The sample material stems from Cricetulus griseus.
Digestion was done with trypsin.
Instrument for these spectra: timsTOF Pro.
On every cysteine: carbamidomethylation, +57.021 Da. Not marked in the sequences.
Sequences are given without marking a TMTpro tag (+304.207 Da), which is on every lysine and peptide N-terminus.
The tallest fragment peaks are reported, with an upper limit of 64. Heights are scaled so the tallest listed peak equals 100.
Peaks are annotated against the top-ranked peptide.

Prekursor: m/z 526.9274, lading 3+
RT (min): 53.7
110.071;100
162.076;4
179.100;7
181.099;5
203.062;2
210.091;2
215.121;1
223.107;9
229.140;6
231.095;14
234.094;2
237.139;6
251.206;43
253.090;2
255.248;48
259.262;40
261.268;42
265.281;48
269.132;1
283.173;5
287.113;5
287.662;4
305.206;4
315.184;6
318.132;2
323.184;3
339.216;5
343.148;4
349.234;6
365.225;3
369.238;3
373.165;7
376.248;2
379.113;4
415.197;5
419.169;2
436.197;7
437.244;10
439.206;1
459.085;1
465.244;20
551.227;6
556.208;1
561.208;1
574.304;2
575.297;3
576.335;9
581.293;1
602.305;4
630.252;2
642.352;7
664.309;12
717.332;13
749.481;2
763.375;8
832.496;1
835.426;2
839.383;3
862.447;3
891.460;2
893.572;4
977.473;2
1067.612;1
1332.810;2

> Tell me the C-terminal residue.
It is arginine (R).

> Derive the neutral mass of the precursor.
1577.760 Da, obtained as 3 × (m/z − 1.00728).

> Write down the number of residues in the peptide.
10 amino acid residues.

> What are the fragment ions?
y3+ +TCR = 436.20, y4+ +D = 551.23, y5+ +I = 664.31, y6+ +V = 763.38, y7+ +V = 862.45, y8+ +D = 977.47, b1+ +C = 465.24, b2+ +H = 602.31, b3+ +D = 717.33, y3-NH3+ = 419.17, y3-NH3++ = 210.09, a2+ = 574.30, imm(H) = 110.07

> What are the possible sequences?
CHDVVIDTCR (high)

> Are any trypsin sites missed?
None.

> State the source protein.
Spermatogenesis-defective protein 39 homolog (Vipas39, G3H639), residues 444 to 453.

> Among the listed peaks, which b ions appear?
b1, b2 and b3.

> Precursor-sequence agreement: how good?
Error in ppm: -0.7 (calculated m/z 526.9278).